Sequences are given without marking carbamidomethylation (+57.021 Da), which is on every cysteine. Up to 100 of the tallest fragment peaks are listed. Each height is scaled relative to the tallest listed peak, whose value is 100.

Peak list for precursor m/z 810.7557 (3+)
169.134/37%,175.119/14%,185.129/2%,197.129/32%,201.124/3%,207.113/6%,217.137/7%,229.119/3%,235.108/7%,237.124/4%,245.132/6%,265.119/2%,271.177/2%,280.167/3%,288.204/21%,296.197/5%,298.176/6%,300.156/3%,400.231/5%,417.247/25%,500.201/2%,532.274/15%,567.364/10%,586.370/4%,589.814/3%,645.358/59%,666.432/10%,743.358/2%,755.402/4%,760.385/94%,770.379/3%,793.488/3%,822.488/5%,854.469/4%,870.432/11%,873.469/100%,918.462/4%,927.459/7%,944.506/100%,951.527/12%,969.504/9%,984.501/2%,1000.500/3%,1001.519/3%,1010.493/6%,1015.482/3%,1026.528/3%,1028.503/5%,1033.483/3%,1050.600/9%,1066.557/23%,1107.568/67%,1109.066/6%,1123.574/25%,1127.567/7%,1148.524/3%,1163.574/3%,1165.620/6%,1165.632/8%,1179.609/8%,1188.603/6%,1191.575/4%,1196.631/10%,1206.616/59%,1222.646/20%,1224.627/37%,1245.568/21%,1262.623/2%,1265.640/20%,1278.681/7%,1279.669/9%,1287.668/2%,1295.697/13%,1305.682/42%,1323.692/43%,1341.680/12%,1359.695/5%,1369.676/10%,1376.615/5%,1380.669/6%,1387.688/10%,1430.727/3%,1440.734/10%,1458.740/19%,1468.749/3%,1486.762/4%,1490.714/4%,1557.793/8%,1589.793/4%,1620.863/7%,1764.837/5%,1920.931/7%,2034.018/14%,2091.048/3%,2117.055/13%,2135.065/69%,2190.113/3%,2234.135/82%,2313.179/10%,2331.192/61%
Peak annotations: y7+ = 873.469, y8+ = 944.506, y6+ = 760.385, y20+ = 2234.135, y19+ = 2135.065, y9+ = 1107.568, y21+ = 2331.192, y5+ = 645.358, b13+ = 1323.692, b13-H2O+ = 1305.682, a2+ = 169.134, b2+ = 197.129, y3+ = 417.247, y2+ = 288.204, y11+ = 1265.640, b12+ = 1222.646, y4+ = 532.274, y18+ = 2034.018, y1+ = 175.119, a13+ = 1295.697, y19-H2O+ = 2117.055, internal PVTLR = 567.364, b6+ = 666.432, y21-H2O+ = 2313.179, b10+ = 1050.600, b15+ = 1557.793, internal YA = 235.108, y17+ = 1920.931, internal YA-CO = 207.113, y12+ = 1380.669, internal PVT = 298.176, y20-NH3++ = 1109.066, b11+ = 1165.620, b3+ = 296.197, y16+ = 1764.837, internal TY-CO = 237.124, b14+ = 1486.762, internal LD = 229.119, internal ALD = 300.156, internal PVT-H2O = 280.167, b14-H2O+ = 1468.749, internal VT = 201.124, y6-NH3+ = 743.358, internal AL = 185.129, internal TY = 265.119, y2-NH3+ = 271.177, internal PSAED = 500.201
Peptide: VPVTLRPSAEDGTYALDLDELR 99%
Elemental formula: C106H172N28O37; Monoisotopic mass: 2429.2438 Da; Mass error: +0.6 ppm; Matched intensity: 71%; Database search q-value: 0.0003; Protein match: N-succinyldiaminopimelate aminotransferase DapC (dapC, A0ABY3Z2N7); Neutral mass: 2429.245 Da

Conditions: Material from Streptomyces rimosus subsp. rimosus was analysed. Protease for the digest: trypsin. The instrument was Q Exactive HF. Fragments with a clear isotope pattern were recalculated as singly charged ions.